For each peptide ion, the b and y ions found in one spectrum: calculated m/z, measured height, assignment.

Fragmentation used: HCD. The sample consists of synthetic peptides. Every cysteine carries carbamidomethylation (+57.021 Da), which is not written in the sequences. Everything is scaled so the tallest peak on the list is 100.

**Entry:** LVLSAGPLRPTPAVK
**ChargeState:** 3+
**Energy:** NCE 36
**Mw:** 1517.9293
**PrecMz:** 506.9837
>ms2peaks
147.1128 53 <y1>
213.1598 73 <b2>
246.1812 30 <y2>
317.2183 2 <y3>
326.2438 2 <b3>
413.2758 1 <b4>
414.2711 20 <y4>
489.8084 9 <y9++>
515.3188 1 <y5>
518.3191 23 <y10++>
553.8376 31 <y11++>
597.3537 79 <y12++>
612.3715 9 <y6>
653.8957 100 <y13++>
703.4299 9 <y14++>
768.4727 4 <y7>
881.5567 2 <y8>
978.6095 14 <y9>
1035.6310 17 <y10>
1106.6681 13 <y11>
1193.7001 14 <y12>
1306.7842 1 <y13>

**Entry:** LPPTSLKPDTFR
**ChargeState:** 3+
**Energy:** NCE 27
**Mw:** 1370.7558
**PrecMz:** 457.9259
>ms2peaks
175.1190 10 <y1>
211.1441 29 <b2>
318.1610 19 <y5++>
423.2350 7 <y3>
482.2665 14 <y8++>
496.2766 6 <b5>
532.7904 17 <y9++>
581.3168 100 <y10++>
629.8431 24 <y11++>
635.3148 34 <y5>
763.4097 7 <y6>
876.4938 6 <y7>
963.5258 5 <y8>

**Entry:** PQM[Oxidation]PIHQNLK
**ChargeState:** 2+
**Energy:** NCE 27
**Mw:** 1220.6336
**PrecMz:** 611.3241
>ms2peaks
147.1128 30 <y1>
226.1186 83 <b2>
260.1969 7 <y2>
373.1540 63 <b3>
374.2398 12 <y3>
481.7293 20 <b8++>
498.7684 18 <y8++>
502.2984 12 <y4>
538.2713 27 <b9++>
562.7977 14 <y9++>
583.2908 3 <b5>
639.3573 27 <y5>
720.3497 10 <b6>
752.4413 3 <y6>
848.4083 3 <b7>
849.4941 100 <y7>
996.5295 51 <y8>
1075.5353 3 <b9>

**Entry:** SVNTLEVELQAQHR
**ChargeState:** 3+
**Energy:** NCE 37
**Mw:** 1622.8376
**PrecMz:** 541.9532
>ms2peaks
156.5926 1 <y2++>
175.1190 51 <y1>
187.1077 84 <b2>
256.1404 3 <y4++>
301.1506 10 <b3>
312.1779 36 <y2>
320.1697 3 <y5++>
376.7117 12 <y6++>
402.1983 7 <b4>
440.2365 37 <y3>
441.2330 11 <y7++>
490.7672 19 <y8++>
511.2736 90 <y4>
515.2824 1 <b5>
555.2885 14 <y9++>
611.8306 11 <y10++>
639.3322 84 <y5>
644.3250 2 <b6>
662.3544 5 <y11++>
719.3759 4 <y12++>
725.3702 2 <b13++>
752.4162 78 <y6>
881.4588 100 <y7>
980.5272 71 <y8>
985.5201 1 <b9>
1109.5698 62 <y9>
1222.6538 18 <y10>

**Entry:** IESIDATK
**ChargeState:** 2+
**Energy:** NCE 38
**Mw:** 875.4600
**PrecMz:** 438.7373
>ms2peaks
147.1128 100 <y1>
243.1339 37 <b2>
248.1605 71 <y2>
319.1976 50 <y3>
434.2245 72 <y4>
547.3086 12 <y5>
634.3406 74 <y6>
763.3832 55 <y7>

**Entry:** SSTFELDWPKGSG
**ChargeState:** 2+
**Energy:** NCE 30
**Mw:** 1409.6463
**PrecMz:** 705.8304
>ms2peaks
163.0713 2 <y2>
175.0713 6 <b2>
220.0928 1 <y3>
276.1190 8 <b3>
348.1878 13 <y4>
423.1874 4 <b4>
445.2405 100 <y5>
552.2300 6 <b5>
568.2745 1 <y10++>
631.3198 32 <y6>
665.3141 2 <b6>
746.3468 23 <y7>
780.3410 3 <b7>
859.4308 27 <y8>
966.4203 1 <b8>
988.4734 20 <y9>
1135.5419 10 <y10>
1236.5895 3 <y11>
1248.5895 1 <b11>

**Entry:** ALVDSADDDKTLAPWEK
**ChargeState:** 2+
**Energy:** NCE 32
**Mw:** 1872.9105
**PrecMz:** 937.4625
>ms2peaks
147.1128 8 <y1>
185.1284 56 <b2>
276.1554 17 <y2>
284.1969 9 <b3>
399.2238 7 <b4>
462.2347 11 <y3>
486.2558 4 <b5>
557.2930 2 <b6>
559.2875 100 <y4>
566.2618 1 <b11++>
601.8062 1 <y10++>
630.3246 25 <y5>
659.3197 2 <y11++>
672.3199 2 <b7>
694.8383 3 <y12++>
738.3542 17 <y13++>
743.4086 8 <y6>
787.3469 4 <b8>
795.8677 14 <y14++>
799.8885 1 <b15++>
844.4564 12 <y7>
845.4020 17 <y15++>
901.9440 3 <y16++>
902.3738 4 <b9>
972.5513 8 <y8>
1030.4688 2 <b10>
1087.5782 7 <y9>
1131.5165 12 <b11>
1202.6052 7 <y10>
1244.6005 5 <b12>
1315.6376 12 <b13>
1317.6321 13 <y11>
1388.6692 8 <y12>
1475.7013 9 <y13>
1590.7281 14 <y14>
1598.7697 1 <b15>
1689.7966 3 <y15>

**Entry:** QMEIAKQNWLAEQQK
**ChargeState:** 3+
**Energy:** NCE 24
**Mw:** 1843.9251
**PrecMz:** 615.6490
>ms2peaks
147.1128 4 <y1>
260.1064 9 <b2>
275.1714 2 <y2>
302.1585 4 <y5++>
358.7005 6 <y6++>
389.1489 6 <b3>
403.2299 6 <y3>
502.2330 2 <b4>
532.2725 16 <y4>
565.2766 2 <b9++>
572.7909 2 <y9++>
573.2701 4 <b5>
603.3097 100 <y5>
636.8384 15 <y10++>
672.3569 40 <y11++>
716.3937 50 <y6>
728.8990 25 <y12++>
793.4203 57 <y13++>
858.9406 9 <y14++>
902.4730 10 <y7>
1016.5160 7 <y8>
1144.5746 2 <y9>

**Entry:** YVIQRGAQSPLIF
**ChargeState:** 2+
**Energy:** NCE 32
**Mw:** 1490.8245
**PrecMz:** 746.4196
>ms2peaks
166.0863 15 <y1>
263.1390 50 <b2>
279.1703 50 <y2>
376.2231 5 <b3>
392.2544 1 <y3>
394.7243 1 <b7++>
458.7536 10 <b8++>
489.3072 19 <y4>
502.2696 33 <b9++>
504.2816 2 <b4>
550.7960 45 <b10++>
576.3392 3 <y5>
607.3380 15 <b11++>
660.3828 13 <b5>
717.4042 4 <b6>
788.4413 18 <b7>
916.4999 45 <b8>
988.5574 4 <y9>
1003.5320 83 <b9>
1100.5847 3 <b10>
1116.6160 8 <y10>
1213.6688 100 <b11>
1229.7001 13 <y11>
1326.7528 4 <b12>
1328.7686 1 <y12>

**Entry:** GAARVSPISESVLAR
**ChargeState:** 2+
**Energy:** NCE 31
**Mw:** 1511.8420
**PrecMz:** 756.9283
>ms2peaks
129.0659 4 <b2>
175.1190 96 <y1>
200.1030 4 <b3>
246.1561 7 <y2>
356.2041 45 <b4>
359.2401 5 <y3>
455.2725 8 <b5>
486.2797 8 <y9++>
528.2776 27 <b11++>
542.3045 19 <b6>
545.3406 54 <y5>
577.8118 5 <b12++>
752.4413 21 <b8>
761.4152 24 <y7>
968.5160 47 <b10>
971.5520 80 <y9>
1055.5480 25 <b11>
1058.5841 100 <y10>
1154.6165 49 <b12>
1157.6525 71 <y11>
1267.7004 18 <b13>
1338.7375 45 <b14>

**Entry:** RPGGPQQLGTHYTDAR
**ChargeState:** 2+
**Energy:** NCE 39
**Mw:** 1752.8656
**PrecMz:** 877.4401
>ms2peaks
175.1190 26 <y1>
246.1561 100 <y2>
361.1830 6 <y3>
593.3154 7 <b6>
920.4221 4 <y8>
992.5272 11 <b10>
1393.6971 4 <b13>
1508.7241 12 <b14>
1597.7717 4 <y15>

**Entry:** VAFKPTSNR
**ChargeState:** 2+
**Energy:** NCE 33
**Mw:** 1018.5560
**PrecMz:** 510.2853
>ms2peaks
171.1128 8 <b2>
175.1190 22 <y1>
287.6508 3 <y5++>
289.1619 13 <y2>
318.1812 2 <b3>
351.6983 7 <y6++>
376.1939 2 <y3>
425.2325 2 <y7++>
460.7511 6 <y8++>
477.2416 3 <y4>
574.2944 100 <y5>
702.3893 12 <y6>
849.4577 11 <y7>

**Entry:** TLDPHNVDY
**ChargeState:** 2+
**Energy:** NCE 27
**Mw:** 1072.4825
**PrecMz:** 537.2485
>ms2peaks
182.0812 35 <y1>
215.1390 53 <b2>
297.1081 23 <y2>
330.1660 20 <b3>
339.6639 2 <b6++>
389.1981 1 <b7++>
396.1765 2 <y3>
427.2187 1 <b4>
446.7116 7 <b8++>
486.7247 4 <y8++>
510.2195 2 <y4>
647.2784 46 <y5>
744.3311 100 <y6>
777.3890 14 <b7>
859.3581 55 <y7>
892.4159 26 <b8>
972.4421 5 <y8>